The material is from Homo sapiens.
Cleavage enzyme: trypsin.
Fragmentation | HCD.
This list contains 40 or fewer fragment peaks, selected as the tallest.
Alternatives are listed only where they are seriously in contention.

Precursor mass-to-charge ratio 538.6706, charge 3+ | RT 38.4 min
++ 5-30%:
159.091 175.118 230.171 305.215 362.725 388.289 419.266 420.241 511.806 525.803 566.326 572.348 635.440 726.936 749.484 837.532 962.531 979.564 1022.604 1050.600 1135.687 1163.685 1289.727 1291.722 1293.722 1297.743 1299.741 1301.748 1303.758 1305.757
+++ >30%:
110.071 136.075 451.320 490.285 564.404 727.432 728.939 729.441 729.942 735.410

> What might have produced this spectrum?
1) [TMTpro]-RGAYLNALK[TMTpro] 99%

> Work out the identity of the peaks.
- 136.075: immonium Y
- 305.215: cleaved tag
- 451.320: y1
- 490.285: b6^2
- 525.803: b7^2
- 564.404: y2
- 572.348: b3-NH3
- 635.440: y3
- 735.410: b4-NH3
- 749.484: y4
- 962.531: b6-NH3
- 979.564: b6
- 1022.604: a7
- 1050.600: b7
- 1135.687: a8
- 1163.685: b8

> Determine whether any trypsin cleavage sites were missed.
Uncut after R1; total 1.

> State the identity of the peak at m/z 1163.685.
The ion b8 accounts for m/z 1163.685: the first 8 residues (RGAYLNAL), charge 1+.